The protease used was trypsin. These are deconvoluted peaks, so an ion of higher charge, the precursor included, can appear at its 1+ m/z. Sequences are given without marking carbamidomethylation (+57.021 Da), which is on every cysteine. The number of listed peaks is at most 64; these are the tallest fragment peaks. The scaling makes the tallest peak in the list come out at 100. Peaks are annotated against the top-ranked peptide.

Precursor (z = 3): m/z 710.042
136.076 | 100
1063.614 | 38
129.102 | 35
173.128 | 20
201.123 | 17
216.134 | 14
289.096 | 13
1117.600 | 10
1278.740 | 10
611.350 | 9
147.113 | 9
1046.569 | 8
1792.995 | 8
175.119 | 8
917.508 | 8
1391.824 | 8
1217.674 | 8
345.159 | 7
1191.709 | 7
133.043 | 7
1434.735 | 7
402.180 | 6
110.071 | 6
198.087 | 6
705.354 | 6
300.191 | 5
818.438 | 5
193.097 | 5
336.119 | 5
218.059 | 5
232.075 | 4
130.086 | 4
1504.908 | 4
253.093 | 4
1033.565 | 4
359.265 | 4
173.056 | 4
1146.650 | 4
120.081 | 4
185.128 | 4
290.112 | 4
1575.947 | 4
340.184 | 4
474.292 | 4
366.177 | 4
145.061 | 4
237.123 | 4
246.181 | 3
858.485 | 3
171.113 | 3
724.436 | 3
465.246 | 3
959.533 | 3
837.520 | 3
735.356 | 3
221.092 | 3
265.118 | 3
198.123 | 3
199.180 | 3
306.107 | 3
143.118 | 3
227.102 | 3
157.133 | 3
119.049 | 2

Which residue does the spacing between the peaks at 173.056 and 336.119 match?
Delta = 163.063; match: tyrosine (Y) (residue mass 163.063).

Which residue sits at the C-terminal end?
K, that is, lysine.

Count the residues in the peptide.
19 residues long.

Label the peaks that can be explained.
147.113	y1 +K
246.181	y2 +V
359.265	y3 +L
474.292	y4 +D
611.350	y5 +H
724.436	y6 +I
837.520	y7 +L
1063.614	y9 +PE
1191.709	y10 +K
1278.740	y11 +S
1391.824	y12 +L
1504.908	y13 +L
1575.947	y14 +A
1792.995	y16 +GC
173.056	b2 +DG
336.119	b3 +Y
129.102	y1-H2O
130.086	y1-NH3
145.061	a2
157.133	AL-CO internal
173.128	LS-CO internal
185.128	AL internal
193.097	GY-CO internal
198.123	SK-H2O internal
201.123	LS internal
216.134	SK internal
218.059	GC internal
221.092	GY internal
227.102	PE internal
232.075	CA internal
253.093	HD internal
289.096	GCA internal
340.184	PEL internal
345.159	CAL internal
366.177	IHD internal
402.180	GCAL internal
465.246	HDLV internal
705.354	PELIHD internal
110.071	imm(H)
133.043	imm(C(cam))
136.076	imm(Y)

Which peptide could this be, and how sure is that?
DGYGCALLSKPELIHDLVK 0.99

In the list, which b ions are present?
b2 and b3.